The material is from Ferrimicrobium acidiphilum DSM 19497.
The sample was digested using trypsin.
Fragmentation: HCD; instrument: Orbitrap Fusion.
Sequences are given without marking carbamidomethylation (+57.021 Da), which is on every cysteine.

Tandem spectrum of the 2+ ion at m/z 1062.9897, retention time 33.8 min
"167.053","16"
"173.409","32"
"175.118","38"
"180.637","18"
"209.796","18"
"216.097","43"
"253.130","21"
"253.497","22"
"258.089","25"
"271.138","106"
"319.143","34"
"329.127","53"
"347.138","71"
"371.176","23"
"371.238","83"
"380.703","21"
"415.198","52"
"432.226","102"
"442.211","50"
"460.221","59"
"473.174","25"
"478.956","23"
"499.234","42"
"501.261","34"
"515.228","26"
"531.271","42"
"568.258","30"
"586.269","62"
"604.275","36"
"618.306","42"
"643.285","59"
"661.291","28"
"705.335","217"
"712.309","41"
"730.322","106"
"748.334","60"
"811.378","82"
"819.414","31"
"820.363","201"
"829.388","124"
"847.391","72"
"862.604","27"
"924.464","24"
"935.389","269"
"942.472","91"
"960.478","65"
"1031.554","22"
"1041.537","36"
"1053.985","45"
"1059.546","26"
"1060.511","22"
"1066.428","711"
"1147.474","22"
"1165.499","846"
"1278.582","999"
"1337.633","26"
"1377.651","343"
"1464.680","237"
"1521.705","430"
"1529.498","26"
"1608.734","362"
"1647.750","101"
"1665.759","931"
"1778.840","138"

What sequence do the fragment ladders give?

Precursor m/z 1062.9897 at 2+ works out to 2123.965 Da neutral mass.

For the y series, read from the C-terminus and start from water plus a proton (19.018):
y1 175.118: +156.100 = R
y3 371.238: +196.120 = possibly P + V
y4 531.271: +160.033 = C(+57.02)
y5 618.306: +87.035 = S
y6 705.335: +87.029 = S
y7 820.363: +115.028 = D
y8 935.389: +115.026 = D
y9 1066.428: +131.039 = M
y10 1165.499: +99.071 = V
y11 1278.582: +113.083 = L/I
y12 1377.651: +99.069 = V
y13 1464.680: +87.029 = S
y14 1521.705: +57.025 = G
y15 1608.734: +87.029 = S
y16 1665.759: +57.025 = G
y17 1778.840: +113.081 = L/I
Spacing between the final y ion and MH+: 346.13 = an unresolved gap

The b-ion series, read from the N-terminus, with a start of 1.007 (one proton):
b(n) 216.097: +215.090 = possibly N + T, or Q + S
b(n) 347.138: +131.041 = M
b(n) 460.221: +113.083 = L/I
b(n) 604.275: +144.054 = possibly G + S
b(n) 661.291: +57.016 = G
b(n) 748.334: +87.043 = S
b(n) 847.391: +99.057 = V
b(n) 960.478: +113.087 = L/I
b(n) 1059.546: +99.068 = V

That gives (215.090 Da)MLGSGSVLVMDDSSC(196.120 Da)R; these steps do not settle the rest. Leu and Ile weigh the same, so both are written L.

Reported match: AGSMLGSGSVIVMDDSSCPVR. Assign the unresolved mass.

The gap of 215.090 is AGS, calculated 215.091.
The gap of 196.120 is PV, calculated 196.121.
Total: 2123.965 Da calculated, 2123.965 Da from the precursor.

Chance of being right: 0.99
What each peak is: y1 (175.12), b3 (216.10), internal-CP (258.09), a4 (319.14), b4-18 (329.13), b4 (347.14), y3 (371.24), a5 (432.23), b5-18 (442.21), b5 (460.22), b6-18 (499.23), y4 (531.27), b7-18 (586.27), b7 (604.28), y5 (618.31), b8-18 (643.29), b8 (661.29), y6 (705.34), b9-18 (730.32), b9 (748.33), y7 (820.36), b10-18 (829.39), b10 (847.39), y8 (935.39), b11-18 (942.47), b11 (960.48), a12 (1031.55), b12-18 (1041.54), parent-18(2+) (1053.99), b12 (1059.55), y9 (1066.43), y10 (1165.50), y11 (1278.58), y12 (1377.65), y13 (1464.68), y14 (1521.71), y15 (1608.73), y16-18 (1647.75), y16 (1665.76), y17 (1778.84)